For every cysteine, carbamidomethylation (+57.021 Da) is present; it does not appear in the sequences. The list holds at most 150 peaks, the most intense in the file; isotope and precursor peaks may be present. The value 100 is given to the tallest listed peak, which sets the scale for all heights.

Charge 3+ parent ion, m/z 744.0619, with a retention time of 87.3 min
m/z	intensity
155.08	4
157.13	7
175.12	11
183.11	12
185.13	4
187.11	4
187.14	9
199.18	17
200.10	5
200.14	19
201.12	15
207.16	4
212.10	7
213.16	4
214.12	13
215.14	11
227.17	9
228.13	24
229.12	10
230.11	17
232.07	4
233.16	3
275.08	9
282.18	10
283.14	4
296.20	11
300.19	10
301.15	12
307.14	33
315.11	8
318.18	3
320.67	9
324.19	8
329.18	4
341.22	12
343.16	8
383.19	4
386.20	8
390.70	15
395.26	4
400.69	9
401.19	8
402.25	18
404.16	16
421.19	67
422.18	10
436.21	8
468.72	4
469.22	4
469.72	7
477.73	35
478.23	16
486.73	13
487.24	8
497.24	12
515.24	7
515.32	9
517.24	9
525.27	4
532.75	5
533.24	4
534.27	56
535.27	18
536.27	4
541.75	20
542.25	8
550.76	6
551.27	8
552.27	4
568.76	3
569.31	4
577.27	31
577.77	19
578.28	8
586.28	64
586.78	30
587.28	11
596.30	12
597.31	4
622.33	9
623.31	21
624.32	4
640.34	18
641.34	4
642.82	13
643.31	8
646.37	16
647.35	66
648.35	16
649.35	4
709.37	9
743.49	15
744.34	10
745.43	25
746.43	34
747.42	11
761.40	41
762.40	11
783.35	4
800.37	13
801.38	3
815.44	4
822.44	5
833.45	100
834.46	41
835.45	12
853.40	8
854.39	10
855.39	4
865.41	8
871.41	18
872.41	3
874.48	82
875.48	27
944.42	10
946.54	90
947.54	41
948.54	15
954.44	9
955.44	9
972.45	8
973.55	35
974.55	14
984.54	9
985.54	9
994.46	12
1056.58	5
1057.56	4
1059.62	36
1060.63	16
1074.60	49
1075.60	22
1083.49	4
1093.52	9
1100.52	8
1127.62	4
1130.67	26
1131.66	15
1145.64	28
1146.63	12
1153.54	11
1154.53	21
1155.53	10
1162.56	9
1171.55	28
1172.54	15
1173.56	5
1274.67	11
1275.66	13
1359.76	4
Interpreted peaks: 307.14 y2; 421.19 y3; 534.27 y4; 647.35 y5; 746.43 y6; 833.45 y7; 946.54 y8; 1059.62 y9; 1130.67 y10; 1359.76 y12; 228.13 b2; 341.22 b3; 569.31 b5; 640.34 b6; 800.37 b7; 871.41 b8; 972.45 b9; 1100.52 b10; 1171.55 b11; 404.16 y3-NH3; 517.24 y4-NH3; 815.44 y7-H2O; 822.44 y15-H2O++; 324.19 b3-NH3; 622.33 b6-H2O; 623.31 b6-NH3; 783.35 b7-NH3; 853.40 b8-H2O; 854.39 b8-NH3; 954.44 b9-H2O; 955.44 b9-NH3; 1083.49 b10-NH3; 1153.54 b11-H2O; 1154.53 b11-NH3; 200.14 a2; 157.13 internal AI-CO; 183.11 internal LS-H2O; 185.13 internal AI; 187.11 internal SV; 199.18 internal IL-CO; 200.10 internal QA; 201.12 internal LS; 212.10 internal TQ-H2O; 213.16 internal VI; 227.17 internal IL; 230.11 internal TQ; 232.07 internal AC; 275.08 internal NC; 282.18 internal LSV-H2O; 283.14 internal ATQ-H2O; 300.19 internal LSV; 301.15 internal ATQ; 422.18 y3 isotope; 535.27 y4 isotope; 536.27 y4 2nd isotope; 624.32 b6-NH3 isotope; 641.34 b6 isotope; 648.35 y5 isotope; 801.38 b7 isotope; 834.46 y7 isotope; 835.45 y7 2nd isotope; 855.39 b8-NH3 isotope; 872.41 b8 isotope; 947.54 y8 isotope; 948.54 y8 2nd isotope; 1060.63 y9 isotope; 1131.66 y10 isotope; 1155.53 b11-NH3 isotope; 1172.54 b11 isotope
ID: QVINNACATQAILSVLLNCK (99%)
PTMs: only the fixed ones
Monoisotopic mass: 2229.1610 Da
Error: +1.3 ppm
Bonds covered: 16 of 19
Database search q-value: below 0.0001
Protein: Ubiquitin carboxyl-terminal hydrolase (100113979, A0A7M7GH14)
Residues: 82-101
Species: Nasonia vitripennis
Precursor neutral mass: 2229.164 Da

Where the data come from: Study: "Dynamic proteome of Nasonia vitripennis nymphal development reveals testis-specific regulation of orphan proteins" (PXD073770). Source organism: Nasonia vitripennis. Digested with trypsin. The measurements were made on Q Exactive HF.